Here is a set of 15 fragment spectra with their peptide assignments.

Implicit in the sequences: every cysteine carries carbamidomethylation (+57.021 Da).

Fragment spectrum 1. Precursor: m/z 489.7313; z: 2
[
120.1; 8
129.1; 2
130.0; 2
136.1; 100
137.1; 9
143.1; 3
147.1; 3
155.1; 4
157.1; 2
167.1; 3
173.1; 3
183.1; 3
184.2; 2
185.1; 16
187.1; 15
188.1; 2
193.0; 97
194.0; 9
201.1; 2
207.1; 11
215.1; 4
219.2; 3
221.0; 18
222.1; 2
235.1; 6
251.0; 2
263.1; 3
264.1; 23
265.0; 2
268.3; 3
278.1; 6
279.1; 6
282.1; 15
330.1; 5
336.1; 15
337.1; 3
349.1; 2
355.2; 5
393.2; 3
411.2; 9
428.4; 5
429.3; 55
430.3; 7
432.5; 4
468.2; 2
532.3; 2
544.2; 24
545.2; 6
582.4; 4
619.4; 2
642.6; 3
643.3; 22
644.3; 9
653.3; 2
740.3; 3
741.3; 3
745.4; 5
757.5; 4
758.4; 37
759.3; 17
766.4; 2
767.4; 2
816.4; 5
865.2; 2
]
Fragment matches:
- 185.1: y1 +R[Label:13C(6)15N(4)]
- 282.1: y2 +P
- 429.3: y3 +F
- 544.2: y4 +D
- 643.3: y5 +V
- 758.4: y6 +D
- 221.0: b2 +GY
- 336.1: b3 +D
- 167.1: y1-H2O
- 264.1: y2-H2O
- 411.2: y3-H2O
- 740.3: y6-H2O
- 741.3: y6-NH3
- 193.0: a2
- 120.1: Imm-F
- 136.1: Imm-Y
- 430.3: y3 13C
- 545.2: y4 13C
- 644.3: y5 13C
- 759.3: y6 13C
Sequences that fit:
1) GYDVDFPR[Label:13C(6)15N(4)]	99%
Mass error: -0.2 ppm
Measured neutral mass: 977.448 Da
Order not fixed by the main ion series: G1-Y2

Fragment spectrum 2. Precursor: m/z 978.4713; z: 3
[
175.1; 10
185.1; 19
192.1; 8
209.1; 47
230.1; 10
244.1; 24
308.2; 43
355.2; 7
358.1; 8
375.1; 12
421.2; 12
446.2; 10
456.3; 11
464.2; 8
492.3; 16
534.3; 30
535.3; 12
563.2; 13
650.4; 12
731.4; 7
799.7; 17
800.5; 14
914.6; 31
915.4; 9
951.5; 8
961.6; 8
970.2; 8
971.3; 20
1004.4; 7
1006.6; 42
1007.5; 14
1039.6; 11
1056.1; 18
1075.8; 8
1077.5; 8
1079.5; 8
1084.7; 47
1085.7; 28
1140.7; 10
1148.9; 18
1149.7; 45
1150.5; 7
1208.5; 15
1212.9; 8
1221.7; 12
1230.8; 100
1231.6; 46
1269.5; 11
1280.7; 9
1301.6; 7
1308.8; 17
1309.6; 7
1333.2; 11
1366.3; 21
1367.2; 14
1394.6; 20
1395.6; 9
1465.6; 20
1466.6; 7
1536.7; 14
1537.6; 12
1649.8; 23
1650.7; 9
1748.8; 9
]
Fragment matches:
- 185.1: y1 +R[Label:13C(6)15N(4)]
- 534.3: y4 +HVL
- 464.2: y7++ +FMD
- 799.7: y13++
- 914.6: y16++ +GGD
- 971.3: y17++ +I
- 1006.6: y18++ +A
- 1056.1: y19++ +V
- 1084.7: y20++ +G
- 1230.8: y22++ +YE
- 1308.8: y24++ +GV
- 375.1: b4
- 1004.4: b20++
- 1077.5: b21++ +F
- 1075.8: y20-H2O++
- 1221.7: y22-H2O++
- 358.1: b4-NH3
- 456.3: b5-H2O
- 175.1: a2
- 446.2: a5
- 1269.5: y11 or b24++
- 1366.3: y25++ or b26-H2O++
- 535.3: y4 13C
Sequences that fit:
1) TTDGVYEGVAIGGDR[Label:13C(6)15N(4)]YPGSTFMDHVLR[Label:13C(6)15N(4)]	99%
Mass error: -0.3 ppm
Measured neutral mass: 2932.392 Da
Order not fixed by the main ion series: T1-D3, Y6-E7, G12-D14, R15-T20, M22-D23, H24-L26

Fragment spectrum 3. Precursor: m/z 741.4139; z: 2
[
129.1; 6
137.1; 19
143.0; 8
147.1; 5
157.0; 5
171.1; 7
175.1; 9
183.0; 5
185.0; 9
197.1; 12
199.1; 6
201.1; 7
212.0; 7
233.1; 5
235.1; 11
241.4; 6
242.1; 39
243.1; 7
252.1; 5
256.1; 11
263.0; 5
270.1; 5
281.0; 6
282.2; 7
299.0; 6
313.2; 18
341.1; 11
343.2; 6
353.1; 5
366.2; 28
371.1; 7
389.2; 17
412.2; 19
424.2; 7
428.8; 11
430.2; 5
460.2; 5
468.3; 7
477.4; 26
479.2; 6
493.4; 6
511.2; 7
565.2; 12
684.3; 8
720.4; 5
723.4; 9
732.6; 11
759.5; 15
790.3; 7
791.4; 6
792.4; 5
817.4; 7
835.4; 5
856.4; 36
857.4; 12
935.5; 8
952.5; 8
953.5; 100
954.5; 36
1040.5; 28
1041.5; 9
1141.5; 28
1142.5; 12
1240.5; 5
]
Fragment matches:
- 389.2: y3 +PHK[Label:13C(6)15N(2)]
- 460.2: y4 +A
- 759.5: y7 +PTT
- 856.4: y8 +P
- 428.8: y8++
- 953.5: y9 +P
- 477.4: y9++
- 1040.5: y10 +S
- 1141.5: y11 +T
- 1240.5: y12 +V
- 143.0: b2 +AA
- 242.1: b3 +V
- 341.1: b4 +V
- 723.4: b8
- 137.1: y1-H2O
- 935.5: y9-H2O
- 468.3: y9-H2O++
- 424.2: b5-H2O
- 511.2: b6-H2O
- 313.2: a4
- 732.6: p-H2O++
- 857.4: y8 13C
- 954.5: y9 13C
- 1041.5: y10 13C
- 1142.5: y11 13C
Sequences that fit:
1) AAVVTSPPPTTAPHK[Label:13C(6)15N(2)]	99%
Mass error: +0.2 ppm
Measured neutral mass: 1480.813 Da
Order not fixed by the main ion series: P9-T11, P13-K15

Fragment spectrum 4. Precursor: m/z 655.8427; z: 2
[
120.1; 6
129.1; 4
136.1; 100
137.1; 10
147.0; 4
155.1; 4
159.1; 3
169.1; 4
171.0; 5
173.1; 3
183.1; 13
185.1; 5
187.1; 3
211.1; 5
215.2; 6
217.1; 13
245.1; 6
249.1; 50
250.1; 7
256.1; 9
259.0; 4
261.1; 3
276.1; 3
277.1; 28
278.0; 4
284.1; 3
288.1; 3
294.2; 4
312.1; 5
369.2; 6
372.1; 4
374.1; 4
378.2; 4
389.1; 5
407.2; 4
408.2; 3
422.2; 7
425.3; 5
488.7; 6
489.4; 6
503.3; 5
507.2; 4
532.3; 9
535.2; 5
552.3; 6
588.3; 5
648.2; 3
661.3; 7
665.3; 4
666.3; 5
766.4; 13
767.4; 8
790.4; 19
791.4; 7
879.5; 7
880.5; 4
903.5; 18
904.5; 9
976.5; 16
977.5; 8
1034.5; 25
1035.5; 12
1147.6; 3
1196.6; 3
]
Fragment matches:
- 155.1: y1 +K[Label:13C(6)15N(2)]
- 256.1: y2 +T
- 369.2: y3 +L
- 532.3: y4 +Y
- 661.3: y5 +E
- 790.4: y6 +E
- 903.5: y7 +I
- 1034.5: y8 +M
- 1147.6: y9 +L
- 277.1: b2 +YL
- 408.2: b3 +M
- 259.0: b2-H2O
- 503.3: b4-H2O
- 249.1: a2
- 791.4: y6 13C
- 904.5: y7 13C
- 1035.5: y8 13C
Sequences that fit:
1) YLMIEEYLTK[Label:13C(6)15N(2)]	99%
Mass error: -0.8 ppm
Measured neutral mass: 1309.671 Da
Order not fixed by the main ion series: none

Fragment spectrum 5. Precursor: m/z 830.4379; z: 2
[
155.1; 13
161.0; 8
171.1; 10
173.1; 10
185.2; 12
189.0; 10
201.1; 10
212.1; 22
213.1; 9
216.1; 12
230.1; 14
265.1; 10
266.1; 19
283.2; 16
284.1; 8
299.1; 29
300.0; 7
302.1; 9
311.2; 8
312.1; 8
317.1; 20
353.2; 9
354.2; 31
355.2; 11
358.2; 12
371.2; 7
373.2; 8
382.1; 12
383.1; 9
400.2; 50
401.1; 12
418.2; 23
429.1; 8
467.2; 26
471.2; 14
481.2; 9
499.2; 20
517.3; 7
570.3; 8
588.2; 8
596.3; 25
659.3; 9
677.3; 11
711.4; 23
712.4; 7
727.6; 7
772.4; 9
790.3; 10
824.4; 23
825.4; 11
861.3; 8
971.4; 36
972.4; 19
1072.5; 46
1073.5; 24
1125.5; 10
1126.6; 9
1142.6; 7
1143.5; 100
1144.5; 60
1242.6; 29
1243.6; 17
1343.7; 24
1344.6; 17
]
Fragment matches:
- 155.1: y1 +K[Label:13C(6)15N(2)]
- 283.2: y2 +Q
- 354.2: y3 +A
- 467.2: y4 +L
- 596.3: y5 +E
- 711.4: y6 +D
- 824.4: y7 +L
- 971.4: y8 +F
- 1072.5: y9 +T
- 1143.5: y10 +A
- 1242.6: y11 +V
- 1343.7: y12 +T
- 189.0: b2 +TS
- 317.1: b3 +Q
- 418.2: b4 +T
- 517.3: b5 +V
- 588.2: b6 +A
- 265.1: y2-H2O
- 266.1: y2-NH3
- 1125.5: y10-H2O
- 171.1: b2-H2O
- 299.1: b3-H2O
- 400.2: b4-H2O
- 499.2: b5-H2O
- 570.3: b6-H2O
- 161.0: a2
- 355.2: y3 13C
- 712.4: y6 13C
- 825.4: y7 13C
- 972.4: y8 13C
- 1073.5: y9 13C
- 1144.5: y10 13C
- 1243.6: y11 13C
- 1344.6: y12 13C
Sequences that fit:
1) TSQTVATFLDELAQK[Label:13C(6)15N(2)]	99%
Mass error: +0.4 ppm
Measured neutral mass: 1658.861 Da
Order not fixed by the main ion series: T1-S2

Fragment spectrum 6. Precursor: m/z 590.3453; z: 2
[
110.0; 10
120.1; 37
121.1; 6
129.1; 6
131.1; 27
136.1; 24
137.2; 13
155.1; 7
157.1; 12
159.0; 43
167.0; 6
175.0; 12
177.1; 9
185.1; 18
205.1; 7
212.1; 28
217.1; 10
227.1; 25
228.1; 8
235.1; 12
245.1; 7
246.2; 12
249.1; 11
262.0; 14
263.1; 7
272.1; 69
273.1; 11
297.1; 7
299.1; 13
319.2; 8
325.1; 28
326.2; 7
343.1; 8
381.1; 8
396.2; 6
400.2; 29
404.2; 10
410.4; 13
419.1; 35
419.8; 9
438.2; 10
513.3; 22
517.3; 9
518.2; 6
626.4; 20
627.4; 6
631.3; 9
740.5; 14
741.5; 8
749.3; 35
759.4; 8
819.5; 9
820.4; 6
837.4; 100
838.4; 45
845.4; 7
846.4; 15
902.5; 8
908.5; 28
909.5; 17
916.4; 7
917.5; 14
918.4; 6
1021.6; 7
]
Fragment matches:
- 155.1: y1 +K[Label:13C(6)15N(2)]
- 212.1: y2 +G
- 299.1: y3 +S
- 400.2: y4 +T
- 513.3: y5 +L
- 626.4: y6 +L
- 740.5: y7 +N
- 837.4: y8 +P
- 419.1: y8++
- 908.5: y9 +A
- 1021.6: y10 +L
- 159.0: b2 +SA
- 272.1: b3 +L
- 343.1: b4 +A
- 819.5: y8-H2O
- 325.1: b4-H2O
- 131.1: a2
- 627.4: y6 13C
- 741.5: y7 13C
- 838.4: y8 13C
- 909.5: y9 13C
Sequences that fit:
1) SALAPNLLTSGK[Label:13C(6)15N(2)]	99%
Mass error: +0.9 ppm
Measured neutral mass: 1178.676 Da
Order not fixed by the main ion series: S1-A2

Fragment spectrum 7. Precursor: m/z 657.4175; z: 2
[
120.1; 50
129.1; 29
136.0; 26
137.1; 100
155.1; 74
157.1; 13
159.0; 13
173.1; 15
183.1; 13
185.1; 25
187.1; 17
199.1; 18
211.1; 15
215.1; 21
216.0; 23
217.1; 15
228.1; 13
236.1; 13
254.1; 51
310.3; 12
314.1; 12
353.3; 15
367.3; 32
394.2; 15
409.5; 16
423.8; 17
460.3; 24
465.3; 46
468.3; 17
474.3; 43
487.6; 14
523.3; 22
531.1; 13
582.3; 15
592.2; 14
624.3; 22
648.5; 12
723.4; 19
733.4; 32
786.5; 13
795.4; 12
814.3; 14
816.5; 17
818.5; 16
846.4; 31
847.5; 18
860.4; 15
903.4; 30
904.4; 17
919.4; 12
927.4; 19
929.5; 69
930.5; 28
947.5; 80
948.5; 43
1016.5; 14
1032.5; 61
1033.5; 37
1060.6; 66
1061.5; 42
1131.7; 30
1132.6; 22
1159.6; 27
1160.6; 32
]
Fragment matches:
- 155.1: y1 +K[Label:13C(6)15N(2)]
- 254.1: y2 +V
- 367.3: y3 +L
- 468.3: y4 +T
- 228.1: b2 +VQ
- 394.2: b3 +R[Label:13C(6)15N(4)]
- 523.3: b4 +E
- 733.4: b6 +PL
- 846.4: b7 +L
- 423.8: b7++
- 947.5: b8 +T
- 474.3: b8++
- 1060.6: b9 +L
- 1159.6: b10 +V
- 137.1: y1-H2O
- 236.1: y2-H2O
- 211.1: b2-NH3
- 929.5: b8-H2O
- 818.5: a7
- 648.5: p-H2O++
- 847.5: b7 13C
- 948.5: b8 13C
- 1061.5: b9 13C
Sequences that fit:
1) VQR[Label:13C(6)15N(4)]EPLLTLVK[Label:13C(6)15N(2)]	99%
Mass error: +0.5 ppm
Measured neutral mass: 1312.820 Da
Order not fixed by the main ion series: V1-Q2, P5-L6

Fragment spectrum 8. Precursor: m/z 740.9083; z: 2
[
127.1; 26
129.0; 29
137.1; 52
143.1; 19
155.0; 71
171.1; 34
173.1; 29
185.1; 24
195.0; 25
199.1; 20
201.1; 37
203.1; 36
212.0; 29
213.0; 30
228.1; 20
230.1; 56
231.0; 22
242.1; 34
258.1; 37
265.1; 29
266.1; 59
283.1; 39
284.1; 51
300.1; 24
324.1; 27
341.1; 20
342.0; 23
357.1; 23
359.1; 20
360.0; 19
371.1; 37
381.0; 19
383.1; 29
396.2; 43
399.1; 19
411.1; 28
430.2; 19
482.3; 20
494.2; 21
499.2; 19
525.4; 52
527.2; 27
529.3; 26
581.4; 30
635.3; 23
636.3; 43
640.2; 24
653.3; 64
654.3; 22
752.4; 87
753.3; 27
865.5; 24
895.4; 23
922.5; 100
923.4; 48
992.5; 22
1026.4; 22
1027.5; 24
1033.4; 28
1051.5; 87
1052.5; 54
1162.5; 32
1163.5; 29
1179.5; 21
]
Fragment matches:
- 155.0: y1 +K[Label:13C(6)15N(2)]
- 283.1: y2 +Q
- 396.2: y3 +L
- 525.4: y4 +E
- 653.3: y5 +Q
- 752.4: y6 +V
- 865.5: y7 +L
- 922.5: y8 +G
- 1051.5: y9 +E
- 1179.5: y10 +Q
- 201.1: b2 +LS
- 430.2: b4 +TQ
- 137.1: y1-H2O
- 265.1: y2-H2O
- 266.1: y2-NH3
- 635.3: y5-H2O
- 636.3: y5-NH3
- 284.1: b3-H2O
- 173.1: a2
- 654.3: y5 13C
- 753.3: y6 13C
- 923.4: y8 13C
- 1052.5: y9 13C
Sequences that fit:
1) LSTQEGLVQELQK[Label:13C(6)15N(2)]	99%
Mass error: -0.3 ppm
Measured neutral mass: 1479.802 Da
Order not fixed by the main ion series: L1-S2

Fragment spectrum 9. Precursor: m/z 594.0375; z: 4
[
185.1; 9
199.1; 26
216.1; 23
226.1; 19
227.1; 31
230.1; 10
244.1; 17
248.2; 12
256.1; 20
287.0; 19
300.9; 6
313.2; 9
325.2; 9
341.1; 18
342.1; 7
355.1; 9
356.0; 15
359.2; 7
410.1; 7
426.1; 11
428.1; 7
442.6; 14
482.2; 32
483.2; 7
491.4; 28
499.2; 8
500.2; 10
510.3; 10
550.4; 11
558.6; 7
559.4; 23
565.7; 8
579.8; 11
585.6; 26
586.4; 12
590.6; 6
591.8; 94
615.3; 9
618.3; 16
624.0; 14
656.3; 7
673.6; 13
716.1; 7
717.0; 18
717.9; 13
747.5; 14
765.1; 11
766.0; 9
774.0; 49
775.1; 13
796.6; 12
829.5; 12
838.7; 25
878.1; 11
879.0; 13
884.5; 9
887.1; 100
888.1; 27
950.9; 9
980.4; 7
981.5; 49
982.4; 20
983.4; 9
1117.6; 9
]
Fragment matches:
- 185.1: y1 +R[Label:13C(6)15N(4)]
- 256.1: y2 +A
- 482.2: y4 +PE
- 618.3: y5 +K[Label:13C(6)15N(2)]
- 747.5: y6 +E
- 884.5: y7 +H
- 981.5: y8 +P
- 491.4: y8++
- 1117.6: y9 +K[Label:13C(6)15N(2)]
- 624.0: y10++ +E
- 673.6: y11++ +V
- 717.0: y12++ +S
- 774.0: y13++ +N
- 838.7: y14++ +E
- 887.1: y15++ +P
- 591.8: y15+++
- 950.9: y17++ +GA
- 244.1: b2 +NE
- 359.2: b3 +D
- 226.1: b2-H2O
- 227.1: b2-NH3
- 341.1: b3-H2O
- 216.1: a2
- 559.4: y9++ or y14+++
- 483.2: y4 13C
- 982.4: y8 13C
Sequences that fit:
1) NEDNGAPENSVEK[Label:13C(6)15N(2)]PHEK[Label:13C(6)15N(2)]PEAR[Label:13C(6)15N(4)]	99%
Mass error: +0.3 ppm
Measured neutral mass: 2372.121 Da
Order not fixed by the main ion series: N1-E2, G5-A6, P18-E19

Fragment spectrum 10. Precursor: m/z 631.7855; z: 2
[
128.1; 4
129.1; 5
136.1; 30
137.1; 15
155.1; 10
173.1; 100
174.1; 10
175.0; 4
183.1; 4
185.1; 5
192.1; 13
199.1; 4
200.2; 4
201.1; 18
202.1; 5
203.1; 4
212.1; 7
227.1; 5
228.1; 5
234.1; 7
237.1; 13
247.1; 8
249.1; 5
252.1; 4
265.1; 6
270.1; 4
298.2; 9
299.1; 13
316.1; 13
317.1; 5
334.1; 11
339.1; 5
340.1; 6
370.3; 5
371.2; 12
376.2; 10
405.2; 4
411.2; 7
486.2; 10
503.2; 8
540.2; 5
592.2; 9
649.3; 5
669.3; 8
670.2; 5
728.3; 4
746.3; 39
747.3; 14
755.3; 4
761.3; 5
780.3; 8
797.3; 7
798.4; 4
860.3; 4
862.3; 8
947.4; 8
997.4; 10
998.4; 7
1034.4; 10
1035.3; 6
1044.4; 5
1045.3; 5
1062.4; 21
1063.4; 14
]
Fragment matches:
- 155.1: y1 +K[Label:13C(6)15N(2)]
- 270.1: y2 +D
- 371.2: y3 +T
- 486.2: y4 +D
- 649.3: y5 +Y
- 746.3: y6 +P
- 860.3: y7 +N
- 947.4: y8 +S
- 1062.4: y9 +D
- 201.1: b2 +SI
- 316.1: b3 +D
- 252.1: y2-H2O
- 728.3: y6-H2O
- 1044.4: y9-H2O
- 1045.3: y9-NH3
- 183.1: b2-H2O
- 298.2: b3-H2O
- 299.1: b3-NH3
- 173.1: a2
- 136.1: Imm-Y
- 747.3: y6 13C
- 1063.4: y9 13C
Sequences that fit:
1) SIDSNPYDTDK[Label:13C(6)15N(2)]	99%
Mass error: +0.8 ppm
Measured neutral mass: 1261.556 Da
Order not fixed by the main ion series: S1-I2

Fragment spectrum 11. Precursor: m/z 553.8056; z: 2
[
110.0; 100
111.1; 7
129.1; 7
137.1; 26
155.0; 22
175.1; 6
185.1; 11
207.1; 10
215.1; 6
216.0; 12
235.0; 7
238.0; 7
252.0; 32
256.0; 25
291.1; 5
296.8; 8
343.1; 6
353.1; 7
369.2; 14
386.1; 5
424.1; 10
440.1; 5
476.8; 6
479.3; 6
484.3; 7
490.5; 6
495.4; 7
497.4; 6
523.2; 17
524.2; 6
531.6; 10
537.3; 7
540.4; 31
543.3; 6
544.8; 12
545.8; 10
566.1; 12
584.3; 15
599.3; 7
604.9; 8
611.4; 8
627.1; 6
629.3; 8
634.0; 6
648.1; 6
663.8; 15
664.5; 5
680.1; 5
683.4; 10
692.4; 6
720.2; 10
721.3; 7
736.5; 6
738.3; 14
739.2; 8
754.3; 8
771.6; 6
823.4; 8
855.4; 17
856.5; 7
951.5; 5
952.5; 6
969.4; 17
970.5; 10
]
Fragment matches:
- 155.0: y1 +K[Label:13C(6)15N(2)]
- 256.0: y2 +T
- 369.2: y3 +L
- 584.3: y5 +SQ
- 683.4: y6 +V
- 754.3: y7 +A
- 855.4: y8 +T
- 969.4: y9 +N
- 252.0: b2 +HN
- 353.1: b3 +T
- 424.1: b4 +A
- 523.2: b5 +V
- 738.3: b7 +SQ
- 137.1: y1-H2O
- 238.0: y2-H2O
- 479.3: y4-H2O
- 736.5: y7-H2O
- 951.5: y9-H2O
- 235.0: b2-NH3
- 720.2: b7-H2O
- 544.8: p-H2O++
- 524.2: b5 13C
- 739.2: b7 13C
- 856.5: y8 13C
- 970.5: y9 13C
Sequences that fit:
1) HNTAVSQLTK[Label:13C(6)15N(2)]	99%
Mass error: -0.4 ppm
Measured neutral mass: 1105.597 Da
Order not fixed by the main ion series: S6-Q7

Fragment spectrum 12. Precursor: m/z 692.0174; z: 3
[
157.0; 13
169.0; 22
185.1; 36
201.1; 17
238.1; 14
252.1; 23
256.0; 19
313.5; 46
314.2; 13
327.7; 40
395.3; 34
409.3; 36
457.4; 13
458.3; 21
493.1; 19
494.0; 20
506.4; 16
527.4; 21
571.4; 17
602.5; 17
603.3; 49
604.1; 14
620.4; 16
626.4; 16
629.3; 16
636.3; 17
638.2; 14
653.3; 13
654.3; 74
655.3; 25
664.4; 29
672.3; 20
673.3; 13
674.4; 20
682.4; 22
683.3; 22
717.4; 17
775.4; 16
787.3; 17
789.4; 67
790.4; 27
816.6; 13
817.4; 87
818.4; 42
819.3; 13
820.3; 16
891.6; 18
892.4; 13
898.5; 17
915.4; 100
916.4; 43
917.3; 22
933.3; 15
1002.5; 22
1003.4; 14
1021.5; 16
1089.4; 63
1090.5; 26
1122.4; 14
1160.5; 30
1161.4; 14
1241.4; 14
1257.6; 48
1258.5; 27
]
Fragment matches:
- 185.1: y1 +R[Label:13C(6)15N(4)]
- 603.3: y5
- 717.4: y6 +N
- 818.4: y7 +T
- 915.4: y8 +P
- 1002.5: y9 +S
- 1089.4: y10 +S
- 1160.5: y11 +A
- 1257.6: y12 +P
- 654.3: b6
- 327.7: b6++
- 817.4: b7 +Y
- 409.3: b7++
- 636.3: b6-H2O
- 169.0: a2
- 789.4: a7
- 571.4: b11-H2O++ or y16+++
- 655.3: b6 13C
- 819.3: y7 13C
- 916.4: y8 13C
- 1003.4: y9 13C
- 1090.5: y10 13C
- 1161.4: y11 13C
- 1258.5: y12 13C
Sequences that fit:
1) PVR[Label:13C(6)15N(4)]PGHYPASSPTNPYGTR[Label:13C(6)15N(4)]	99%
Mass error: +0.4 ppm
Measured neutral mass: 2073.030 Da
Order not fixed by the main ion series: P1-H6, P15-T18

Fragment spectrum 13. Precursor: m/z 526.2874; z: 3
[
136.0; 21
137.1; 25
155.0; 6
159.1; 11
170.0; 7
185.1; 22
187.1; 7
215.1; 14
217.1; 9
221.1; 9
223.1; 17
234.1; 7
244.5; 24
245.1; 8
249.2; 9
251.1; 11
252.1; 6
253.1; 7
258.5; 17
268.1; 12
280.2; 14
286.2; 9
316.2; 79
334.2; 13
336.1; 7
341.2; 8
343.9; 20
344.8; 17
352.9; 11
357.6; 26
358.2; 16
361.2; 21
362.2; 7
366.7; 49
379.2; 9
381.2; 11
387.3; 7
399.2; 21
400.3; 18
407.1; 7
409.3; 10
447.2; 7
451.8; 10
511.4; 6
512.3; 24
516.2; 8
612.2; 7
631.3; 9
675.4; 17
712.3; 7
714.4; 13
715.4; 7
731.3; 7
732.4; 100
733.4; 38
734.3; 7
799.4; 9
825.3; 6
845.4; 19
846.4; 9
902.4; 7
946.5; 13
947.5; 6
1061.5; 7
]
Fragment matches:
- 185.1: y1 +R[Label:13C(6)15N(4)]
- 286.2: y2 +T
- 399.2: y3 +L
- 512.3: y4 +L
- 675.4: y5 +Y
- 732.4: y6 +G
- 946.5: y8 +TI
- 1061.5: y9 +D
- 251.1: b2 +HI
- 379.2: b3 +Q
- 516.2: b4 +H
- 631.3: b5 +D
- 316.2: b5++
- 902.4: b8 +TIG
- 451.8: b8++
- 268.1: y2-H2O
- 381.2: y3-H2O
- 361.2: b3-H2O
- 223.1: a2
- 366.7: y6++ or b6++
- 714.4: y6-H2O or b6-H2O
- 845.4: b7 or y7
- 136.0: Imm-Y
- 733.4: y6 13C
- 947.5: y8 13C
Sequences that fit:
1) HIQHDTIGYLLTR[Label:13C(6)15N(4)]	99%
Mass error: +0.4 ppm
Measured neutral mass: 1575.840 Da
Order not fixed by the main ion series: H1-I2, T6-I7

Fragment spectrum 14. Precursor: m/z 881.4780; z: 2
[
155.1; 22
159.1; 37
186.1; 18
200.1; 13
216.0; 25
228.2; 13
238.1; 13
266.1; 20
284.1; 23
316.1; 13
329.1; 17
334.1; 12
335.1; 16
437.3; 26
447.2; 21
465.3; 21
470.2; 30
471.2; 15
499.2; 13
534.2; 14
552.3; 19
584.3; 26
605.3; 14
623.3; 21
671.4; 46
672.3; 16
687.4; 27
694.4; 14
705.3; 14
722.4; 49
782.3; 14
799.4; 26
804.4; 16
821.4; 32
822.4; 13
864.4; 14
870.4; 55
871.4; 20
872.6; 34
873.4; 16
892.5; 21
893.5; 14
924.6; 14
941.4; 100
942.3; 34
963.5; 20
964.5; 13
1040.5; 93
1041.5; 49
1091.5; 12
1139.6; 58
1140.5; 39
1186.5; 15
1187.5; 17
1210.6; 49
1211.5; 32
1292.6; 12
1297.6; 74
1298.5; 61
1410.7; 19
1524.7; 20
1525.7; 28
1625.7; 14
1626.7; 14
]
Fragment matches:
- 155.1: y1 +K[Label:13C(6)15N(2)]
- 284.1: y2 +E
- 470.2: y3 +W
- 584.3: y4 +N
- 671.4: y5 +S
- 799.4: y6 +Q
- 870.4: y7 +A
- 941.4: y8 +A
- 1040.5: y9 +V
- 1139.6: y10 +V
- 1210.6: y11 +A
- 1297.6: y12 +S
- 1410.7: y13 +L
- 1524.7: y14 +N
- 1625.7: y15 +T
- 238.1: b2 +K[Label:13C(6)15N(2)]T
- 465.3: b4 +NL
- 552.3: b5 +S
- 623.3: b6 +A
- 722.4: b7 +V
- 821.4: b8 +V
- 892.5: b9 +A
- 963.5: b10 +A
- 1091.5: b11 +Q
- 1292.6: b13 +SN
- 266.1: y2-H2O
- 782.3: y6-NH3
- 334.1: b3-H2O
- 335.1: b3-NH3
- 447.2: b4-H2O
- 534.2: b5-H2O
- 605.3: b6-H2O
- 705.3: b7-NH3
- 437.3: a4
- 694.4: a7
- 872.6: p-H2O++
- 159.1: Imm-W
- 672.3: y5 13C
- 822.4: b8 13C
- 871.4: y7 13C
- 893.5: b9 13C
- 942.3: y8 13C
- 964.5: b10 13C
- 1041.5: y9 13C
- 1140.5: y10 13C
- 1211.5: y11 13C
- 1298.5: y12 13C
- 1626.7: y15 13C
Sequences that fit:
1) K[Label:13C(6)15N(2)]TNLSAVVAAQSNWEK[Label:13C(6)15N(2)]	99%
Mass error: +1.3 ppm
Measured neutral mass: 1760.941 Da
Order not fixed by the main ion series: none

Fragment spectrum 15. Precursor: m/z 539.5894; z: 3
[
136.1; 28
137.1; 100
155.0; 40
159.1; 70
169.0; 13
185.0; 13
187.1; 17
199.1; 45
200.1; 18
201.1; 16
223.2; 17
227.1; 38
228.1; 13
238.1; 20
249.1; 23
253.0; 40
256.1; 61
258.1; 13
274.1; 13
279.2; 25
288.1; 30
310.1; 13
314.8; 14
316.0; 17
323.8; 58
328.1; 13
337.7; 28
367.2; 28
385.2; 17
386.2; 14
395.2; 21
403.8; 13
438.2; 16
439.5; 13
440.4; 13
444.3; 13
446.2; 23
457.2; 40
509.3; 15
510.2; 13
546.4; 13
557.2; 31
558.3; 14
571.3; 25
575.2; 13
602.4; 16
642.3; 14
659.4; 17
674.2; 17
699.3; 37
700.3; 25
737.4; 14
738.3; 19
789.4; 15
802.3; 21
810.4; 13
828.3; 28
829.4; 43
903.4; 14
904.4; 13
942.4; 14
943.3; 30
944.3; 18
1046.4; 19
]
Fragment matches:
- 155.0: y1 +K[Label:13C(6)15N(2)]
- 256.1: y2 +T
- 385.2: y3 +E
- 571.3: y4 +W
- 642.3: y5 +A
- 699.3: y6 +G
- 828.3: y7 +E
- 943.3: y8 +D
- 253.0: b2 +HD
- 310.1: b3 +G
- 446.2: b4 +K[Label:13C(6)15N(2)]
- 575.2: b5 +E
- 288.1: b5++
- 337.7: b6++ +V
- 789.4: b7 +D
- 395.2: b7++
- 1046.4: b10 +EGA
- 137.1: y1-H2O
- 238.1: y2-H2O
- 367.2: y3-H2O
- 810.4: y7-H2O
- 557.2: b5-H2O
- 159.1: Imm-W
- 558.3: b5-H2O 13C
- 944.3: y8 13C
Sequences that fit:
1) HDGK[Label:13C(6)15N(2)]EVDEGAWETK[Label:13C(6)15N(2)]	99%
Mass error: +0.9 ppm
Measured neutral mass: 1615.746 Da
Order not fixed by the main ion series: H1-D2

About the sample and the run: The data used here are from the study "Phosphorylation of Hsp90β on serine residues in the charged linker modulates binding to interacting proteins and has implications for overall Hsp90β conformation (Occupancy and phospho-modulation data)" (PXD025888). Organism of origin: Homo sapiens. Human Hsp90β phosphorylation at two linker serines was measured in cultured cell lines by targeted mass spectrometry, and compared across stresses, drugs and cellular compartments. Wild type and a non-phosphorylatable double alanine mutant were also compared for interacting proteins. Instrument used: Orbitrap Fusion. Fragment masses are of low resolution, good to about 0.5 m/z.